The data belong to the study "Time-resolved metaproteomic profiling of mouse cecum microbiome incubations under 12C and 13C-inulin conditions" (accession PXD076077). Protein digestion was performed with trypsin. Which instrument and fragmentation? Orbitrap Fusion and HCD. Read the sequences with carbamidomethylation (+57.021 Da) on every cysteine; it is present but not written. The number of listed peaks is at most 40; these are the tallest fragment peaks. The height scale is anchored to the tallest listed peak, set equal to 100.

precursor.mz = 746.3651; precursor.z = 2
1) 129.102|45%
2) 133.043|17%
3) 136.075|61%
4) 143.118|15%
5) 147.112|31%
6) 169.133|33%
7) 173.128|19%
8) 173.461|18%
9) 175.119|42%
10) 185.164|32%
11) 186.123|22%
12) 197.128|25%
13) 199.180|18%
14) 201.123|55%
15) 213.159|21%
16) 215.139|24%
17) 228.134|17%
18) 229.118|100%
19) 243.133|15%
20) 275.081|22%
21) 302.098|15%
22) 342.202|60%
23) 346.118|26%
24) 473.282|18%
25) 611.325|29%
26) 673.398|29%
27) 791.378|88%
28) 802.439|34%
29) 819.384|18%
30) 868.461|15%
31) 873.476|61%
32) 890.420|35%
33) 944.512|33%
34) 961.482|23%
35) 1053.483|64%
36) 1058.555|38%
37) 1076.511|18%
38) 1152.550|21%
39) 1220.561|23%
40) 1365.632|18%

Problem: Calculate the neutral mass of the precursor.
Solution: 1490.716 Da = 2 × (m/z − 1.00728).

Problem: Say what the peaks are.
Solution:
175.119: y1 +R
473.282: y4 +VQA
673.398: y6 +SI
802.439: y7 +E
873.476: y8 +A
944.512: y9 +A
1058.555: y10 +N

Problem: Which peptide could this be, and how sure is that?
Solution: ASSGMNAAESIVQAR 99%

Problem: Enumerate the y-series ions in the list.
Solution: y1, y4, y6, y7, y8, y9 and y10.

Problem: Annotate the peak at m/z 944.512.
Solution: The ion y9 accounts for m/z 944.512: the last 9 residues (AAESIVQAR), charge 1+.

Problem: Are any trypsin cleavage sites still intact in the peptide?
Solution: Zero missed sites.